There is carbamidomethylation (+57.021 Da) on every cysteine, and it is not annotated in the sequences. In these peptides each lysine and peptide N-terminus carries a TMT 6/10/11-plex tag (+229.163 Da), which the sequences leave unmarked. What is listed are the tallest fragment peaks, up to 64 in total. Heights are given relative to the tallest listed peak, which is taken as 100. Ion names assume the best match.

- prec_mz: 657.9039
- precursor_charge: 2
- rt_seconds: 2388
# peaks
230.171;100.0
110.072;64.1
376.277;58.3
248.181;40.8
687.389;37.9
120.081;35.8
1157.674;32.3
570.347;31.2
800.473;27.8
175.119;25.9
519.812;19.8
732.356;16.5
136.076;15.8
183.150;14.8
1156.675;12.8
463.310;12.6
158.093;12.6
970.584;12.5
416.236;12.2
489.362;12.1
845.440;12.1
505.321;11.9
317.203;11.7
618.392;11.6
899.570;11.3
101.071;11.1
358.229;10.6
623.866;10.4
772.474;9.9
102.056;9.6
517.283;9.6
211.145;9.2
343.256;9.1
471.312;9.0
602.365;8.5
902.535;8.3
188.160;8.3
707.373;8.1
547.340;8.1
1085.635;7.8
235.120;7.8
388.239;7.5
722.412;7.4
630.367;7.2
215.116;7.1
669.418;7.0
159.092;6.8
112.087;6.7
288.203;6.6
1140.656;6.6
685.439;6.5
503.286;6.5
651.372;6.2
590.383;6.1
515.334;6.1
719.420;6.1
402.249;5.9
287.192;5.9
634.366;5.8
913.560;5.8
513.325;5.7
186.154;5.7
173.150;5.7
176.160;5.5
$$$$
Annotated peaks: 175.119 is y1 +R, 402.249 is y4 +GLG, 515.334 is y5 +I, 685.439 is y7 +GI, 899.570 is y9 +TL, 287.192 is b1 +G, 416.236 is b2 +E, 517.283 is b3 +T, 630.367 is b4 +L, 687.389 is b5 +G, 800.473 is b6 +I, 913.560 is b7 +I, 970.584 is b8 +G, 158.093 is y1-NH3, 215.116 is y2-NH3, 388.239 is a2, 772.474 is a6, 102.056 is imm. E, 112.087 is imm. R-NH3, 230.171 is intact tag
Best candidate: GETLGIIGLGR, probability 0.99
Modifications: only the fixed ones
Calculated mass: 1313.7870 Da
Matched intensity: 35%
Bond coverage: 9 of 10
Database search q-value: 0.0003
From protein: C-terminal-binding protein 1 (CTBP1, Q13363)
Organism: Homo sapiens
Observed mass: 1313.793 Da

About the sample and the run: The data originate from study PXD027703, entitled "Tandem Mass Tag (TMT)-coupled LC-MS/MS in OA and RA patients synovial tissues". Sample organism: Homo sapiens. Conditions of this sample: run type: fraction series; material: synovial tissue; mixed groups: rheumatoid arthritis pools and osteoarthritis pools; extract: high pH reversed-phase peptide fraction. Peptides were produced with trypsin as the protease. Acquired on Q Exactive with HCD.